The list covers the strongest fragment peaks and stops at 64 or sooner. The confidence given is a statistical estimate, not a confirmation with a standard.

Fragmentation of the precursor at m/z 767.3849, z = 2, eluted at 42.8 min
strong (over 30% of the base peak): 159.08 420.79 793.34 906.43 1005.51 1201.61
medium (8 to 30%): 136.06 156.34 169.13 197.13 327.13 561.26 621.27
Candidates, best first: {"SASSPVVLTMEQER": "strong, 90%"}
Modified residues: none | Monoisotopic mass: 1532.7505 Da | Share of listed intensity explained: 76% | From protein: ATP-dependent DNA helicase RRM3 (RRM3, P38766) | Residues: 225-238 | Precursor neutral mass: 1532.755 Da | Order taken from the database: S1-A2, P5-V6, T9-M10, E11-R14
Identified fragments: b2 = 159.08, int(PV-28) = 169.13, int(PV) = 197.13, y4 = 561.26, y6 = 793.34, y7 = 906.43, y8 = 1005.51, y10 = 1201.61

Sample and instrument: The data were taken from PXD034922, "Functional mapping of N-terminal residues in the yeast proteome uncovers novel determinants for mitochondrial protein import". Taxon: Saccharomyces cerevisiae. Recorded for this sample: strain: BY4741; material: cells; genotype: MAK3-protein A tagged; treatment: bait Mak3p (NatC); extract: IgG affinity purification of translating ribosomes (sel-TRAP). Proteolytic enzyme: trypsin. Instrument used: Q Exactive. Fragmentation used: HCD.